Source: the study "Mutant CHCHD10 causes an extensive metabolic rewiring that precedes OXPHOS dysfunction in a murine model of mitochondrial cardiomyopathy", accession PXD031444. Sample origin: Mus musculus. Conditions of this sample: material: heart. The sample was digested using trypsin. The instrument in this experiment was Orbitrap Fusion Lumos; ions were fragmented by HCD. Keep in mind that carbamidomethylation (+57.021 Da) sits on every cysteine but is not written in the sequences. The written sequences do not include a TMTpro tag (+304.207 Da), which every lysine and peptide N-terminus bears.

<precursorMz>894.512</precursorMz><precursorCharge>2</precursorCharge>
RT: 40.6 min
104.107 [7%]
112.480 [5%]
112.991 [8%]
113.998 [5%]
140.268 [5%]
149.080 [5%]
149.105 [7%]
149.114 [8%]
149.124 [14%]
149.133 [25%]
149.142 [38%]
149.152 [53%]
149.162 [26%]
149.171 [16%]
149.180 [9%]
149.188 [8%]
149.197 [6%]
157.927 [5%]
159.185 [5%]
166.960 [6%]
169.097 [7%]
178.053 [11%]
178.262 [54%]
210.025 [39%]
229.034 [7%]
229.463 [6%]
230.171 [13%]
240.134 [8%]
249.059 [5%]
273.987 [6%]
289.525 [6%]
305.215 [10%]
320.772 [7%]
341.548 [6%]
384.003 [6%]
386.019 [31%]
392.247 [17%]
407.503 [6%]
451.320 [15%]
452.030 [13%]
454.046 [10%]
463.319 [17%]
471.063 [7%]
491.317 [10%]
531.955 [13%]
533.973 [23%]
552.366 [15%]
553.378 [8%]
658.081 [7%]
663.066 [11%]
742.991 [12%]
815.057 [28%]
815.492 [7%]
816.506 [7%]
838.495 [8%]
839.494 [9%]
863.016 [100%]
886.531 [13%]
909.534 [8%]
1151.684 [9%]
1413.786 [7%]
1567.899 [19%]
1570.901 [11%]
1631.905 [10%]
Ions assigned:
tag ion: 305.215
b1: 392.247
y1: 451.320
a2: 463.319
b2: 491.317
y2: 552.366
b6-CH4SO: 815.492
y5: 838.495
b7-CH4SO: 886.531
y6: 909.534
Peptide candidates:
  SVM[+15.9949]GALASQATK: high
Elemental formula: C64[13C]14H136N16[15N]4O24S | Matched intensity: 13% | Backbone bonds with an ion: 6 of 11 | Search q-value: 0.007 | Protein match: 26S proteasome non-ATPase regulatory subunit 4 (Psmd4, O35226) | Stretches of unproven order: M3-L6, S8-A10